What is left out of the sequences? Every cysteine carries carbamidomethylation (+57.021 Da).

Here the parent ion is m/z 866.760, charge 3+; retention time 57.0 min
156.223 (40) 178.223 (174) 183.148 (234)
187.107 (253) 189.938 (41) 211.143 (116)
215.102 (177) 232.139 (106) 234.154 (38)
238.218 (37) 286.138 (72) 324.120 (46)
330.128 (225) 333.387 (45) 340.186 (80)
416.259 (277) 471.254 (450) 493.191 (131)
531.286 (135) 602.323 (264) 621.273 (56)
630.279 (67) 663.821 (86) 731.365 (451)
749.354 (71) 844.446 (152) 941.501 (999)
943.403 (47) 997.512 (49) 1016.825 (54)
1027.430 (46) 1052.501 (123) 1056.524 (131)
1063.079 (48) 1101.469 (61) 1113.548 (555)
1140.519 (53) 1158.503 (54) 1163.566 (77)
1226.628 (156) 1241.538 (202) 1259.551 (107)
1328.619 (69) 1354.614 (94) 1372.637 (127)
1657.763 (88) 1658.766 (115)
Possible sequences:
1) DVDYIEAHGTGTILGDPIEADALGR - confident, 99%
Modified residues: none; Chemical formula: C112H176N30O41; Calculated mass: 2597.2609 Da; Matched intensity: 84%; Bonds covered: 16 of 24; Residues the ladder does not order: D1-V2, I5-H8, G9-G11, A22-L23, G24-R25
Marked peaks: 183.15 = PI-CO internal, 187.11 = a(2), 211.14 = PI internal, 215.10 = b(2), 232.14 = y(2), 286.14 = LGD internal, 330.13 = b(3), 340.19 = PIE internal, 416.26 = y(4), 471.25 = y(9)^2, 493.19 = b(4), 531.29 = y(5), 602.32 = y(6), 621.27 = b(12)-H2O^2, 630.28 = b(12)^2, 731.37 = y(7), 844.45 = y(8), 941.50 = y(9), 943.40 = b(8), 1056.52 = y(10), 1113.55 = y(11), 1158.50 = b(11), 1226.63 = y(12), 1241.54 = b(12)-H2O, 1259.55 = b(12), 1354.61 = b(13)-H2O, 1372.64 = b(13), 1657.76 = b(16), 1658.77 = b(16) 13C

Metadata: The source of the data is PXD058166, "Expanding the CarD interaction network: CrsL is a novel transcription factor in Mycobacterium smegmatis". Sampled organism(s): Mycolicibacterium smegmatis. Sample details: material: cells; genotype: ApeB-FLAG; treatment: anhydrotetracycline induction; dose: 10 ng/mL anhydrotetracycline; time: stationary phase (24 h); medium: Middlebrook 7H9 with 0.2% glycerol and 0.05% Tween 80; extract: anti-FLAG immunoprecipitation eluate. Proteins were cut into peptides with trypsin. Spectra from Orbitrap Fusion Lumos, fragmentation method HCD.